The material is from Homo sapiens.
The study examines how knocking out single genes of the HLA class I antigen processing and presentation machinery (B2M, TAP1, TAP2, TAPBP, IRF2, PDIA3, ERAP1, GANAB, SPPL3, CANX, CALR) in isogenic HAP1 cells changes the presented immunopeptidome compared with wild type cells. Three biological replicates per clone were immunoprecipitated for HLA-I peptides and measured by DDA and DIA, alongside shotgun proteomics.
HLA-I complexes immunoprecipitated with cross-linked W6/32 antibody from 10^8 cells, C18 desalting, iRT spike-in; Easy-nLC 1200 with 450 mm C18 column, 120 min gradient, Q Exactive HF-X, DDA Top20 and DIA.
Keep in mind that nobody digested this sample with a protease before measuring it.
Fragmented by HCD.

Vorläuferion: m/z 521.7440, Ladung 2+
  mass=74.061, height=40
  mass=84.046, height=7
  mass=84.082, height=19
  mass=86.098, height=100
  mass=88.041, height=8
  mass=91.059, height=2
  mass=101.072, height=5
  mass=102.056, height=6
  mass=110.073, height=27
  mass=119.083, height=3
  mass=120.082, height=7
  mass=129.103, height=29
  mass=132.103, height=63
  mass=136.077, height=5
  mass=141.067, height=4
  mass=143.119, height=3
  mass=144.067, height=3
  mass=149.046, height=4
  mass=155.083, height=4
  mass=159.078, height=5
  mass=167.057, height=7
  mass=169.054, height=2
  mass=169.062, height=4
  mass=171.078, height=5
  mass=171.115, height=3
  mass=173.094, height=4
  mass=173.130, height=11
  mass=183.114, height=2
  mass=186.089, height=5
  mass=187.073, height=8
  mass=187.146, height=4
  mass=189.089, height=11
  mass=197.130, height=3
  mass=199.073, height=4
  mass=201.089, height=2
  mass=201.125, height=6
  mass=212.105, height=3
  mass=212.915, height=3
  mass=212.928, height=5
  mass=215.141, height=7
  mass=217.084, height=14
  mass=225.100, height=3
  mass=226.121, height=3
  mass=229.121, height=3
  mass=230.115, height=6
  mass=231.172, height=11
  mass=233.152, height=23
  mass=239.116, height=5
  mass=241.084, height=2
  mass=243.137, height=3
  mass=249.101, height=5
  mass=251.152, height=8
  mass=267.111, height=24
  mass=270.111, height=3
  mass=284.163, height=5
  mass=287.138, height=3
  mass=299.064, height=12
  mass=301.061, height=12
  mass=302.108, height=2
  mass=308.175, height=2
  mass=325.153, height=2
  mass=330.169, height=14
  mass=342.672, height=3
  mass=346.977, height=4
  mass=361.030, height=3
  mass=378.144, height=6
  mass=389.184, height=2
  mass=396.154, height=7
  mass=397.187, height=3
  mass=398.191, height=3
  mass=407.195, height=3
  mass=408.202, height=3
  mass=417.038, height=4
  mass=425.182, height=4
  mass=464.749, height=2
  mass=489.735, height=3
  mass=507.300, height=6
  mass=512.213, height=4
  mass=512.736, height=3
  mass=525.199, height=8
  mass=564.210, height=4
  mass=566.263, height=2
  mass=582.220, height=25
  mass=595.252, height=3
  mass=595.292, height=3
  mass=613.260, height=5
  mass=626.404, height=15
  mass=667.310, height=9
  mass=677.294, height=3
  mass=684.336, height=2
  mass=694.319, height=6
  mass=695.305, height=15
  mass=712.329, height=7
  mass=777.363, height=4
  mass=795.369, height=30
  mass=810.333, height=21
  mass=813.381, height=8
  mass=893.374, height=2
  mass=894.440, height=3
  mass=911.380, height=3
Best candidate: HEEEGIDTL
Chance of being right: 99%
Close rivals: n/a
Modified residues: none
Calculated monoisotopic mass: 1041.4615 Da
Mass error: +11.5 ppm
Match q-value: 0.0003
Species: Homo sapiens
Neutral mass: 1041.473 Da
Assigned peaks: [(74.06, "imm T"), (84.05, "imm E-18"), (86.10, "imm L/I"), (88.04, "imm D"), (102.06, "imm E"), (110.07, "imm H"), (132.10, "y1"), (143.12, "internal-GI-28"), (159.08, "internal-EG-28"), (169.06, "internal-EG-18"), (171.12, "internal-GI"), (187.07, "internal-EG"), (189.09, "internal-DT-28"), (199.07, "internal-DT-18"), (201.13, "internal-ID-28"), (215.14, "y2-18"), (217.08, "internal-DT"), (229.12, "internal-ID"), (233.15, "y2"), (239.12, "a2"), (249.10, "b2-18"), (267.11, "b2"), (330.17, "y3-18"), (378.14, "b3-18"), (396.15, "b3"), (512.74, "precursor-18(2+)"), (525.20, "b4"), (564.21, "b5-18"), (582.22, "b5"), (667.31, "a6"), (677.29, "b6-18"), (695.31, "b6"), (810.33, "b7"), (893.37, "b8-18"), (911.38, "b8")]